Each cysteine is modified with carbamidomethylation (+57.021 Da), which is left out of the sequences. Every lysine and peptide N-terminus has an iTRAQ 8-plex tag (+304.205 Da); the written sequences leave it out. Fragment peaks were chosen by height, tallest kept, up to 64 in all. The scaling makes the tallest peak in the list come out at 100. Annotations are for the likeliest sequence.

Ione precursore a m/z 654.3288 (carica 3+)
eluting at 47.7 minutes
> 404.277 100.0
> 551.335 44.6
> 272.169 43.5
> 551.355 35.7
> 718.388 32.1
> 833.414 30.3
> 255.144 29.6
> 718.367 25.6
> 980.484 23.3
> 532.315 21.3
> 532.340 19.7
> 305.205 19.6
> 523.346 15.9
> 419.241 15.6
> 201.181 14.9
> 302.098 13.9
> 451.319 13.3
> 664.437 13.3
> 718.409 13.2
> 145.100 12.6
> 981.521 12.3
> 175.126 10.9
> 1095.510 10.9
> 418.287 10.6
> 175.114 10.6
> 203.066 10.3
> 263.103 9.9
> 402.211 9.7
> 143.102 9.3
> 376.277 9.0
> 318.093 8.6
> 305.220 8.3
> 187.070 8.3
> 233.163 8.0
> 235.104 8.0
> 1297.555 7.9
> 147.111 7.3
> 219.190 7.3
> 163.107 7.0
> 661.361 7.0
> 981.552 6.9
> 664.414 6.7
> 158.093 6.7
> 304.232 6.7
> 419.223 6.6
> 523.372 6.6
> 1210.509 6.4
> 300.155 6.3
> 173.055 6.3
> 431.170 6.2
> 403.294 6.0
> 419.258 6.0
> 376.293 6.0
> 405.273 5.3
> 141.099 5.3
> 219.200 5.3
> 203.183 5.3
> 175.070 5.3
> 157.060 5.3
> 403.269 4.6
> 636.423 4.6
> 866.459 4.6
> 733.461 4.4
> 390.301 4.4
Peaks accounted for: 158.093 is y1-NH3 | 173.055 is DG internal | 175.070 is SD-CO internal | 187.070 is GE internal | 203.066 is SD internal | 255.144 is y2-NH3 | 263.103 is DF internal | 272.169 is y2 | 300.155 is GEL internal | 302.098 is DGE internal | 318.093 is SDD internal | 376.293 is a1 | 402.211 is y3-NH3 | 404.277 is b1 | 419.241 is y3 | 523.346 is a2 | 532.315 is y4 | 551.355 is b2 | 661.361 is y5 | 664.437 is b3 | 718.388 is y6 | 733.461 is b4-H2O | 833.414 is y7 | 980.484 is y8 | 981.521 is b6 | 1095.510 is y9 | 1297.555 is y11
Plausible peptides: {"VFISDDFDGELFPR": 0.99}
Modified residues: only the fixed ones
Calculated mass: 1959.9885 Da
Explained intensity: 58%
Neutral mass: 1959.965 Da
Order taken from the database: S4-D5, P13-R14

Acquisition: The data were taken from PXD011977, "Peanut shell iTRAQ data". Taxon: Arachis hypogaea. Enzyme used for proteolysis: trypsin. The mass spectrometer used for acquisition was TripleTOF 5600.